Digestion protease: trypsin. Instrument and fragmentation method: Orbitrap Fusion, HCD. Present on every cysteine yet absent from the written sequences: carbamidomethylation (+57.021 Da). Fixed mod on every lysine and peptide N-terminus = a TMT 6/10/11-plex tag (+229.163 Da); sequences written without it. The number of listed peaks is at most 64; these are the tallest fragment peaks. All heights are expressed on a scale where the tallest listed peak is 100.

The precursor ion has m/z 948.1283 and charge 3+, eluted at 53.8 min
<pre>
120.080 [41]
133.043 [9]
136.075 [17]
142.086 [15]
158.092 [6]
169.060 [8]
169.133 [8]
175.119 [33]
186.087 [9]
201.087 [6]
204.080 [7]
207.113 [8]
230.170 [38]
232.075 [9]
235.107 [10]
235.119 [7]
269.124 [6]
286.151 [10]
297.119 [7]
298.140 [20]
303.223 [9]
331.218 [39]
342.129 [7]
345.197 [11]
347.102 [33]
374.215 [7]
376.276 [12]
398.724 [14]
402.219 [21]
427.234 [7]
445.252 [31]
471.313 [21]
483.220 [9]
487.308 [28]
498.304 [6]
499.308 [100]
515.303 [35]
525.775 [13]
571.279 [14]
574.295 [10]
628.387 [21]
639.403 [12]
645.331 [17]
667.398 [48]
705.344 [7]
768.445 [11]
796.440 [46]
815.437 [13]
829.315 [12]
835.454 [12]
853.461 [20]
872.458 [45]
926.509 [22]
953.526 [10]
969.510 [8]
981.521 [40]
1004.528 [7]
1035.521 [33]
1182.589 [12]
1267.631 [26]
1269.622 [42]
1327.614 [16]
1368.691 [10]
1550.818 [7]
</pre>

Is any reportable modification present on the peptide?
The answer is no.

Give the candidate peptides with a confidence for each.
  TPAPAEGQCADFVSFYGGLAEAAQR (very strong, 99%)

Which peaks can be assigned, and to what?
120.080 imm(F), 133.043 imm(C(cam)), 136.075 imm(Y), 158.092 y1-NH3, 175.119 y1, 186.087 internal-GQ, 201.087 internal-AE, 204.080 internal-CA-CO, 207.113 internal-SF-CO, 230.170 whole tag, 232.075 internal-CA, 235.107 internal-SF, 286.151 y2-NH3, 298.140 internal-PAE, 303.223 a1, 331.218 b1, 347.102 internal-CAD, 374.215 y3, 445.252 y4, 471.313 a3, 483.220 internal-PAEGQ, 499.308 b3, 574.295 y5, 639.403 a5, 645.331 y6, 667.398 b5, 768.445 a6, 796.440 b6, 815.437 y8, 835.454 b7-H2O, 853.461 b7, 872.458 y9, 953.526 a8, 981.521 b8, 1035.521 y10, 1182.589 y11, 1269.622 y12, 1327.614 b11, 1368.691 y13

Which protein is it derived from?
Malonyl-CoA decarboxylase, mitochondrial (Mlycd, Q920F5), residues 59 to 83.

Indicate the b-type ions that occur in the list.
b1, b3, b5, b6, b7, b8 and b11.